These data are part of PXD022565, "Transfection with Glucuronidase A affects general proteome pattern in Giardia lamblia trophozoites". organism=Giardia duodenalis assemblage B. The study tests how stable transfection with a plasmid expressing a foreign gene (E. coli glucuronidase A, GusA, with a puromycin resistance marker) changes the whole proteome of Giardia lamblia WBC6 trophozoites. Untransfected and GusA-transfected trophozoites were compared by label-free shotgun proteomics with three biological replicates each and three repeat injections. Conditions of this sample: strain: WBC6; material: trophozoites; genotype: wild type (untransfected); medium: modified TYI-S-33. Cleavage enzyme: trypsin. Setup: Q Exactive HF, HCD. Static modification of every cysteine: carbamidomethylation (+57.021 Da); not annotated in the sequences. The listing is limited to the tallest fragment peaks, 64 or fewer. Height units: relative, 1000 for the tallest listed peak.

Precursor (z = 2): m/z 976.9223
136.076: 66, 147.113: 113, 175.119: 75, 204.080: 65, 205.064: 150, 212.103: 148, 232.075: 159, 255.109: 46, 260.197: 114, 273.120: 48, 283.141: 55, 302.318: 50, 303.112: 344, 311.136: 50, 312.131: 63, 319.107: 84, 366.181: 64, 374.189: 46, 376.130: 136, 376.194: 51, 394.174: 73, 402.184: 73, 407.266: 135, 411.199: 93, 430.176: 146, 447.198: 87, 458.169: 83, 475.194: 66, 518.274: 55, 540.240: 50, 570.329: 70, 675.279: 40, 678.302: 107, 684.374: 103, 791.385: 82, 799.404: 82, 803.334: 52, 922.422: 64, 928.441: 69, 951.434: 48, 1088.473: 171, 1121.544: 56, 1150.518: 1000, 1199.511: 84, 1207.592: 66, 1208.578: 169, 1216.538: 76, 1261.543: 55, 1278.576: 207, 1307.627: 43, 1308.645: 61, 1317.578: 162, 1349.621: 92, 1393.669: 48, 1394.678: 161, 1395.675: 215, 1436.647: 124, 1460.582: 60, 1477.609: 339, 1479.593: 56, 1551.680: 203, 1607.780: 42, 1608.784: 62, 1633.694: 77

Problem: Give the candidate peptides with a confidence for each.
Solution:
  ACAVDSAQPMMLCAASNR (confident)

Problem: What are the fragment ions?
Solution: y1 +R (175.119), y3 +SN (376.194), y5 +AA (518.274), y6 +C (678.302), y7 +L (791.385), y8 +M (922.422), y10 +PM (1150.518), y11 +Q (1278.576), y12 +A (1349.621), y13 +S (1436.647), y14 +D (1551.680), b2 +AC (232.075), b3 +A (303.112), b4 +V (402.184), b7 +DSA (675.279), b8 +Q (803.334), y11-NH3 (1261.543), y15-NH3 (1633.694), a2 (204.080), a4 (374.189), int(ASN-H2O) (255.109), int(ASN) (273.120)
Likely also present: M[Oxidation]GNGVCTQCEDNYFLK [z=2] - y1 (147.113), b2 (205.064), y2 (260.197), b3 (319.107), b4 (376.130), y3 (407.266), b5 (475.194), y4 (570.329), y5 (684.374), y6 (799.404), y7 (928.441), y8 (1088.473), y9 (1216.538), y10 (1317.578), y11 (1477.609)